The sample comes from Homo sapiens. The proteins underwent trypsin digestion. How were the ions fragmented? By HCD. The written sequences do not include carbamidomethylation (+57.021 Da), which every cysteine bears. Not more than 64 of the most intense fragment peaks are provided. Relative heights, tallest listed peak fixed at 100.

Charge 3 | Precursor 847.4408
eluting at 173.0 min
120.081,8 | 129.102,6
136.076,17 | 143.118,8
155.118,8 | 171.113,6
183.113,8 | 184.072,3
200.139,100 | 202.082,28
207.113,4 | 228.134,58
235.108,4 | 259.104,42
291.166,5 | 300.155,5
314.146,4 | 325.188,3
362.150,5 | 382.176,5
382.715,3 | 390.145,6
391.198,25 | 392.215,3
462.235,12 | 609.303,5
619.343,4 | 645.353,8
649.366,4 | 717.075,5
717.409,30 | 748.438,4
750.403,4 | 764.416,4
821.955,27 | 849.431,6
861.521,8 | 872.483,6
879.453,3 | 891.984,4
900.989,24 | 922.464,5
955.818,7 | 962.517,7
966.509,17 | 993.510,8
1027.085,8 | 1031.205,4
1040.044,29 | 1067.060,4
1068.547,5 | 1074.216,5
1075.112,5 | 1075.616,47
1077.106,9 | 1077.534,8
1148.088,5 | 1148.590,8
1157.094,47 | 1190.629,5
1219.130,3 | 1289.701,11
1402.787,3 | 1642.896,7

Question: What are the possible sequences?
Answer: NIYAFMGTPVQKLDLTENLTGSK
How sure: confident
Alternative assignments: n/a

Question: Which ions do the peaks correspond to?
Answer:
291.17,y(3) +GSK
392.22,y(4) +T
619.34,y(6) +NL
849.43,y(8) +TE
962.52,y(9) +L
1077.53,y(10) +D
1190.63,y(11) +L
1642.90,y(15)
821.96,y(15)++
872.48,y(16)++ +T
900.99,y(17)++ +G
966.51,y(18)++ +M
1040.04,y(19)++ +F
1157.09,y(21)++ +YA
228.13,b(2) +NI
391.20,b(3) +Y
462.24,b(4) +A
609.30,b(5) +F
129.10,y(1)-H2O
764.42,y(14)-H2O++
891.98,y(17)-H2O++
1148.09,y(21)-H2O++
1148.59,y(21)-NH3++
200.14,a(2)
207.11,int. YA-CO
235.11,int. YA
325.19,int. PVQ
382.18,int. YAF
120.08,imm(F)
136.08,imm(Y)